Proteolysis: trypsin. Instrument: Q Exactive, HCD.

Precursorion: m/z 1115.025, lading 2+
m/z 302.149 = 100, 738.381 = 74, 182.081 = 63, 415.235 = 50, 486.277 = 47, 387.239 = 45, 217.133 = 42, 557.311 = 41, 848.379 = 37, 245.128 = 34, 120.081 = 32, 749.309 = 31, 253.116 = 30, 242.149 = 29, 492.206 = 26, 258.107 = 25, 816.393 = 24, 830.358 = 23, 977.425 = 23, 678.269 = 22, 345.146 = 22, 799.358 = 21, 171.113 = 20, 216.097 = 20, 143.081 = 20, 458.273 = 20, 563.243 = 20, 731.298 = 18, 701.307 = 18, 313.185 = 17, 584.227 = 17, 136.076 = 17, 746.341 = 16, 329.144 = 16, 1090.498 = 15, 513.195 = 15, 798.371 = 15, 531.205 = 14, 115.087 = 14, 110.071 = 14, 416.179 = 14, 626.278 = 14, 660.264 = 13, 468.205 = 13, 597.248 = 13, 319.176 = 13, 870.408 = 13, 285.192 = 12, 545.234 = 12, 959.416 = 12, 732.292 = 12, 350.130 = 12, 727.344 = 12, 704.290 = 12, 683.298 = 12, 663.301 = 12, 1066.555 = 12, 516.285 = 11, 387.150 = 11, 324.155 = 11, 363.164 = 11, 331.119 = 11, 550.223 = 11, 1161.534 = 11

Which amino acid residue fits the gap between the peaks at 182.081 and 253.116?
Spacing 71.035 -> alanine (A), residue mass 71.037.

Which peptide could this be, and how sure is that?
#1 FSQEADAVELANDTPFGLAAY (firm)

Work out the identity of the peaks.
internal PFG at 302.149 | y7 at 738.381 | y1 at 182.081 | internal PFGL at 415.235 | b8 at 848.379 | imm(F) at 120.081 | b7 at 749.309 | y2 at 253.116 | internal GLA at 242.149 | b4 at 492.206 | internal ADA at 258.107 | b8-H2O at 830.358 | b9 at 977.425 | b6 at 678.269 | b5 at 563.243 | b7-H2O at 731.298 | internal GLAA at 313.185 | imm(Y) at 136.076 | internal QEA at 329.144 | b10 at 1090.498 | internal SQEA at 416.179 | b6-H2O at 660.264 | b5-H2O at 545.234 | b9-H2O at 959.416 | b7-NH3 at 732.292 | internal EADA at 387.150 | y3 at 324.155 | b3 at 363.164 | b11 at 1161.534

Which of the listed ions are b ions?
b3, b4, b5, b6, b7, b8, b9, b10 and b11.

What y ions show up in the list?
y1, y2, y3 and y7.